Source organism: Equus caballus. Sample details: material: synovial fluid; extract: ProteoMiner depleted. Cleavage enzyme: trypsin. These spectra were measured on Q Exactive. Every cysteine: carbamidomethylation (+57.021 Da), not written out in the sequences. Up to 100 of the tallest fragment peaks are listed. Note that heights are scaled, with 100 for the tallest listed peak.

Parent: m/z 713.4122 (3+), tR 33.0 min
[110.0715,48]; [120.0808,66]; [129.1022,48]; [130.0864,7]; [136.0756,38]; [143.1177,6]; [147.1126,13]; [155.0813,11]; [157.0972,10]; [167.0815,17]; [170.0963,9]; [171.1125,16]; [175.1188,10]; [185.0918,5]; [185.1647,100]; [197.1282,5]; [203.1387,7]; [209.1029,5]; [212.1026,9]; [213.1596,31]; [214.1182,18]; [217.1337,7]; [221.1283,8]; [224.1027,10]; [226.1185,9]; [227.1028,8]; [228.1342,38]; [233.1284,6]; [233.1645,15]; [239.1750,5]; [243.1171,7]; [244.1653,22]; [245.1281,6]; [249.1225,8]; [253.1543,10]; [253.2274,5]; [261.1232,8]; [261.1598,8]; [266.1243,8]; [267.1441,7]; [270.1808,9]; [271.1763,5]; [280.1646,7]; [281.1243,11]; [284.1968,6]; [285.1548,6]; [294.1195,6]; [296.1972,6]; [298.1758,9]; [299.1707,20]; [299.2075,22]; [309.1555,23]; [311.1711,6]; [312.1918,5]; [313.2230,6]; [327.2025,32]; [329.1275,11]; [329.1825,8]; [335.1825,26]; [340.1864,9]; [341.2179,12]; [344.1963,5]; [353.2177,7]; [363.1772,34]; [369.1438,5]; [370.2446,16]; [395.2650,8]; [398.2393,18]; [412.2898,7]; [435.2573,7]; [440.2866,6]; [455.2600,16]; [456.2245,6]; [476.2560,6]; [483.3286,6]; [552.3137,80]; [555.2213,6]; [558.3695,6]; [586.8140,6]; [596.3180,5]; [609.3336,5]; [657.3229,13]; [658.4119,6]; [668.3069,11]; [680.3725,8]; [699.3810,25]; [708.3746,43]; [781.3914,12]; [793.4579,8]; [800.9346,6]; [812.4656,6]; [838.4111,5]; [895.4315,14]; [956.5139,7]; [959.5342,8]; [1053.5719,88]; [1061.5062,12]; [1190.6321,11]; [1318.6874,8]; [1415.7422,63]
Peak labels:
y1	175.1188
y5	609.3336
y6	680.3725
y7	793.4579
y8	956.5139
y9	1053.5719
y10	1190.6321
y12	1318.6874
y13	1415.7422
y13++	708.3746
b2	213.1596
b3	270.1808
b4	327.2025
b5	440.2866
y10-H2O++	586.8140
a2	185.1647
a4	299.2075
a5	412.2898
internal VGG	214.1182
internal PGA	226.1185
internal GGL	228.1342
internal GAH	266.1243
internal LVA	284.1968
internal GLVA	341.2179
internal PGAH	363.1772
imm H	110.0715
imm Y	136.0756
Suggested sequence: IVGGLVALPGAHPYIAALYSR
ID confidence: 0.99
Modified residues: none
Molecular formula: C101H160N26O25
Calculated mass: 2137.2048 Da
Precursor mass error: +4.7 ppm
Observed mass: 2137.215 Da
Apparently also in the isolation window: CPAPELLGGPSVFIFPPNPK [z=3] - y1 147.1126, y2 244.1653, b3 329.1275, y4 455.2600, y5 552.3137, b5 555.2213, b6 668.3069, y6 699.3810, b7 781.3914, y7 812.4656, b8 838.4111, b9 895.4315, y8 959.5342